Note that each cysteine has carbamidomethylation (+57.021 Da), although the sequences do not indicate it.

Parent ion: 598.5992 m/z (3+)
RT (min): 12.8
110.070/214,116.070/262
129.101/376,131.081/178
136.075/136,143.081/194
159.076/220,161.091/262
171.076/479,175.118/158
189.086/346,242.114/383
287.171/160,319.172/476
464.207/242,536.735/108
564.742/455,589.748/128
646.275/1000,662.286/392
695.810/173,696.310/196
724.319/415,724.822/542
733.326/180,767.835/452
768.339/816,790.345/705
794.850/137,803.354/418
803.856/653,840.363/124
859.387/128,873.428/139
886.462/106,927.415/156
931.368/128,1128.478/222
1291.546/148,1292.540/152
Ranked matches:
1) STASGVYGGSHGAGGGGDSGR, 0.99
Elemental formula: C70H108N26O30; Precursor mass error: +1.8 ppm; Cleavages seen: 12 of 20; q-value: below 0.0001; From protein: SANT domain-containing protein (TGME49_237520, S8GDT4); Protein's organism: Toxoplasma gondii; Observed mass: 1792.776 Da; Residues the ladder does not order: S1-T2, G8-S10, G14-D18, S19-G20
Fragment annotation:
110.070/214 (immonium H),116.070/262 (?)
129.101/376 (?),131.081/178 (internal AS-CO)
136.075/136 (immonium Y),143.081/194 (?)
159.076/220 (internal AS),161.091/262 (a(2))
171.076/479 (b(2)-H2O),175.118/158 (y(1))
189.086/346 (b(2)),242.114/383 (b(3)-H2O)
287.171/160 (?),319.172/476 (y(3))
464.207/242 (y(11)(2+)),536.735/108 (?)
564.742/455 (y(14)(2+)),589.748/128 (?)
646.275/1000 (y(15)(2+)),662.286/392 (y(8))
695.810/173 (y(16)(2+)),696.310/196 (y(16)(2+) isotope)
724.319/415 (y(17)(2+)),724.822/542 (y(17)(2+) isotope)
733.326/180 (y(9)),767.835/452 (y(18)(2+))
768.339/816 (y(18)(2+) isotope),790.345/705 (y(10))
794.850/137 (?),803.354/418 (y(19)(2+))
803.856/653 (y(19)(2+) isotope),840.363/124 (?)
859.387/128 (?),873.428/139 (?)
886.462/106 (?),927.415/156 (?)
931.368/128 (?),1128.478/222 (y(14))
1291.546/148 (y(15)),1292.540/152 (y(15) isotope)

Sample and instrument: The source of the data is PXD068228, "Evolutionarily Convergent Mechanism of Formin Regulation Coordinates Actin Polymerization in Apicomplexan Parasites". Species of origin: Toxoplasma gondii ME49. Sample details: strain: ME49; extract: in-gel tryptic digest. The proteins were cleaved with trypsin. The experiment used Orbitrap Eclipse as its mass spectrometer.